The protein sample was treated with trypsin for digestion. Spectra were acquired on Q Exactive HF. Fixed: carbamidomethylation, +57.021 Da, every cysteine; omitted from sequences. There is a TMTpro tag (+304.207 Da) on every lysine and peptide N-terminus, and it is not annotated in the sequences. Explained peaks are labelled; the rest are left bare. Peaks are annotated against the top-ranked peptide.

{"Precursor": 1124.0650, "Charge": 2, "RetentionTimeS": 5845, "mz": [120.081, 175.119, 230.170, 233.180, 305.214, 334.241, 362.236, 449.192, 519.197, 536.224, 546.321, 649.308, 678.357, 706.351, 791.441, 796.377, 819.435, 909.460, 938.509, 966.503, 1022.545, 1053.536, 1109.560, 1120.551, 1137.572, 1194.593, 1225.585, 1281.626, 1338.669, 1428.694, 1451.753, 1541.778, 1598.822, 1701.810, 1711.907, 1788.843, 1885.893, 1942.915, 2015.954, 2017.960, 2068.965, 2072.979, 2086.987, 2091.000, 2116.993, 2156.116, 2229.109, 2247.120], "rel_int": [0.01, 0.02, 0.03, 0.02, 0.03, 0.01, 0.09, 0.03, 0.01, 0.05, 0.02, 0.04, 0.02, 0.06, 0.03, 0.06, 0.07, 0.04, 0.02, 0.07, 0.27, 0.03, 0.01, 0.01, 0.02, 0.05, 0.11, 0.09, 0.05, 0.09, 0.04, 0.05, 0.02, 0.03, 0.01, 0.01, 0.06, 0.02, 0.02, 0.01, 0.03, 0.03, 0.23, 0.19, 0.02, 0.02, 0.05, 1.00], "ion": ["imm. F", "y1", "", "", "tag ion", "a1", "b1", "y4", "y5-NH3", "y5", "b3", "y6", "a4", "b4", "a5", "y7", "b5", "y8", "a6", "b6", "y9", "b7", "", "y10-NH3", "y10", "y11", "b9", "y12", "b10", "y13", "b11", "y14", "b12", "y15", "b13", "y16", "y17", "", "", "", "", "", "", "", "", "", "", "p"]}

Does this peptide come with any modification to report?
No, none to report.

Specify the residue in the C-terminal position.
R = arginine.

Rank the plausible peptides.
GPSCLFSGDLLFLSGCGR
P(correct): 99%

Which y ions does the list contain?
y1, y4, y5, y6, y7, y8, y9, y10, y11, y12, y13, y14, y15, y16 and y17.